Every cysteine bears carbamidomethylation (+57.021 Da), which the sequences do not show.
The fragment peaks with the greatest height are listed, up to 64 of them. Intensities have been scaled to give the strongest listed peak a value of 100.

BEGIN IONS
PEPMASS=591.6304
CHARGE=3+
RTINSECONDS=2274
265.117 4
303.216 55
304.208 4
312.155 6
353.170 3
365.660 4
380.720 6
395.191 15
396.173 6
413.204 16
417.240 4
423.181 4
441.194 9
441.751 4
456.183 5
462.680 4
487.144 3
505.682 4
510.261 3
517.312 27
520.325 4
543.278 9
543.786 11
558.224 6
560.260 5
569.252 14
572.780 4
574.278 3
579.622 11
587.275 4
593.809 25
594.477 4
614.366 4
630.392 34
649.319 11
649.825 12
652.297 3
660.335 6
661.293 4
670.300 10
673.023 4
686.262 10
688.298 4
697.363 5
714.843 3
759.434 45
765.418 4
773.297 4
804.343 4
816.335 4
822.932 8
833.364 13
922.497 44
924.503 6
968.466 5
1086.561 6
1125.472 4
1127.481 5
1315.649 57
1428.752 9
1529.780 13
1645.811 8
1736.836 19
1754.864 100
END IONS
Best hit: QDTIETYYELVDKR
Probability correct: 99%
Modifications: none
Calculated mass: 1771.8628 Da
Precursor error: +3.7 ppm
Share of listed intensity explained: 52%
Bond coverage: 10 of 13
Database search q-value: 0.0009
Organism: Caulobacter vibrioides
Measured neutral mass: 1771.869 Da
Specificity: one end was not made by the enzyme
Order not fixed by the main ion series: Q1-D2, V11-D12, K13-R14
Fragment ions: 303.216 is y(2), 517.312 is y(4), 630.392 is y(5), 759.434 is y(6), 922.497 is y(7), 543.278 is y(8)++, 593.809 is y(9)++, 1315.649 is y(10), 1428.752 is y(11), 1529.780 is y(12), 649.319 is y(10)-H2O++, 441.194 is b(4)-NH3, 569.252 is b(5)-H2O, 670.300 is b(6)-H2O, 833.364 is b(7)-H2O, 1125.472 is b(9)-H2O, 265.117 is internal TY, 649.825 is y(10)-H2O++ M+1

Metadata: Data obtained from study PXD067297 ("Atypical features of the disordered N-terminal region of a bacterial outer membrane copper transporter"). Organism: Caulobacter vibrioides NA1000. Recorded for this sample: strain: NA1000; medium: PYE. Proteolysis: trypsin. The instrument used was timsTOF Pro.